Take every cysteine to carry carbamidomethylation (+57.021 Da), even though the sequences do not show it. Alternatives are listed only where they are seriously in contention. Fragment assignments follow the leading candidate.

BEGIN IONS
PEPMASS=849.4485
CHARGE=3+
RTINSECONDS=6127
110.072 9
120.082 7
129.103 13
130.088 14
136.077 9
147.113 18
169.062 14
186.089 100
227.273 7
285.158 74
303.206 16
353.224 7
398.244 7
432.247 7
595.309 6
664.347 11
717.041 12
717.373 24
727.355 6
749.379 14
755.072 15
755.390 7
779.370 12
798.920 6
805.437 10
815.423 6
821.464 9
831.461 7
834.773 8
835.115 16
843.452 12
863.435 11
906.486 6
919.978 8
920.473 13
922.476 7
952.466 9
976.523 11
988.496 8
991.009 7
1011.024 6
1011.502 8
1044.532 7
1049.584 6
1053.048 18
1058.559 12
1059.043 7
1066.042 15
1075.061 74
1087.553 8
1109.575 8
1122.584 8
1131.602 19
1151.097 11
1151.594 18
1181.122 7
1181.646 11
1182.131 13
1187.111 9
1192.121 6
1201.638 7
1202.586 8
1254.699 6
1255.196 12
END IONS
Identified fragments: [(147.113, "y1 +K"), (303.206, "y3 +GV"), (432.247, "y4 +E"), (595.309, "y5 +Y"), (821.464, "y7 +LI"), (1049.584, "y9 +VE"), (1202.586, "y10 +D[Cation:K]"), (815.423, "y14(2+)"), (922.476, "y16(2+) +TL"), (991.009, "y17(2+) +H"), (1075.061, "y19(2+) +PA"), (1131.602, "y20(2+) +L"), (1181.122, "y21(2+) +V"), (186.089, "b2 +GQ"), (285.158, "b3 +V"), (398.244, "b4 +L"), (749.379, "b14(2+)"), (798.920, "b15(2+) +V"), (863.435, "b16(2+) +E"), (919.978, "b17(2+) +L"), (976.523, "b18(2+) +I"), (1122.584, "b20(2+) +YE"), (1151.097, "b21(2+) +G"), (129.103, "y1-H2O"), (130.088, "y1-NH3"), (1066.042, "y19-H2O(2+)"), (169.062, "b2-NH3"), (1192.121, "b22-NH3(2+)"), (843.452, "parent-H2O(3+)"), (110.072, "immonium H"), (136.077, "immonium Y"), (920.473, "b17(2+) 13C"), (1151.594, "b21(2+) 13C")]
Leading candidate: GQVLPAHTLLNTVDVELIYEGVK with a potassium ion in place of a proton (+37.956 Da); the site is not settled 0.90
Protein match: Acetyl-CoA carboxylase 1 (ACACA, Q13085)
Position in protein: 658-680
Measured neutral mass: 2545.324 Da

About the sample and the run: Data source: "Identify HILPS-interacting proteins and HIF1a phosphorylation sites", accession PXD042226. The sample analysed here came from Homo sapiens. Conditions of this sample: material: RNA pull-down eluate; treatment: bait: biotinylated antisense HILPS RNA (control). Protease used: trypsin. Fragmentation was carried out by HCD, with Q Exactive as the instrument.